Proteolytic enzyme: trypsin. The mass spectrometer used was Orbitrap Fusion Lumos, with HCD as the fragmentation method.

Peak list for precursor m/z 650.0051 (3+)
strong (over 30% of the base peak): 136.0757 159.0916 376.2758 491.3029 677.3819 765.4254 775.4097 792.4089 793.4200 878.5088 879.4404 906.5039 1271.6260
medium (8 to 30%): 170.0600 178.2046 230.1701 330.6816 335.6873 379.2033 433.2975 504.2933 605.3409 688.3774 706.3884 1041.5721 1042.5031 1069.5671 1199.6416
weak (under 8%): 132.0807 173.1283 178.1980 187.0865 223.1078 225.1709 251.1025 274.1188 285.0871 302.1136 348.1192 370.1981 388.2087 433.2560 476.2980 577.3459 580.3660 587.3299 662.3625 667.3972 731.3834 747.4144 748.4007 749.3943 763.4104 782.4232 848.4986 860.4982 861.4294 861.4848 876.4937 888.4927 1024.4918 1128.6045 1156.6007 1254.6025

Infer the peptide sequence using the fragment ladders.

The uncharged mass of the precursor at m/z 650.0051 (3+) is 1946.993 Da.

The y series goes from the C-terminus, and its starting value is water plus a proton (19.018):
y1 376.2758: +357.2580 = K(+229.16)
y2 491.3029: +115.0271 = D
y3 677.3819: +186.0790 = W
y4 792.4089: +115.0270 = D
y5 879.4404: +87.0315 = S
y6 1042.5031: +163.0627 = Y
End of the y ladder to MH+: 905.50 = a stretch of undetermined residues

Start at 1.007 (a proton) and follow the b series from the N-terminus:
b 433.2560: +432.2487 = a stretch of undetermined residues
b 504.2933: +71.0373 = A
b 605.3409: +101.0476 = T
b 706.3884: +101.0475 = T
b 793.4200: +87.0316 = S
b 906.5039: +113.0839 = L/I
b 1069.5671: +163.0632 = Y
b 1156.6007: +87.0336 = S
b 1271.6260: +115.0253 = D
MH+ less water exceeds the last b ion by 658.36, corresponding to a stretch of undetermined residues

So far the sequence reads {432.2487}ATTSLYSDWDK[+229.1629], with masses in place of the unread parts. L stands for leucine or isoleucine, which have the same mass.

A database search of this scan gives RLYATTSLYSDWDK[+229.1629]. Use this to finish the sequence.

432.2487 Da is RLY, whose residues add up to 432.249.
Peptide mass: 1946.994 Da (calculated).

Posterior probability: 99%
Annotation: {"376.2758": "y1", "491.3029": "y2", "677.3819": "y3", "792.4089": "y4", "879.4404": "y5", "1042.5031": "y6", "433.2560": "b3", "504.2933": "b4", "605.3409": "b5", "706.3884": "b6", "793.4200": "b7", "906.5039": "b8", "1069.5671": "b9", "1156.6007": "b10", "1271.6260": "b11", "330.6816": "y3-NH3 2+", "861.4294": "y5-H2O", "1024.4918": "y6-H2O", "587.3299": "b5-H2O", "688.3774": "b6-H2O", "775.4097": "b7-H2O", "388.2087": "b7-H2O 2+", "888.4927": "b8-H2O", "1254.6025": "b11-NH3", "476.2980": "a4", "577.3459": "a5", "765.4254": "a7", "878.5088": "a8", "1041.5721": "a9", "1128.6045": "a10", "223.1078": "internal YS-CO", "251.1025": "internal YS", "274.1188": "internal DW-CO", "302.1136": "internal DW", "136.0757": "Y immonium", "159.0916": "W immonium", "230.1701": "cleaved tag"}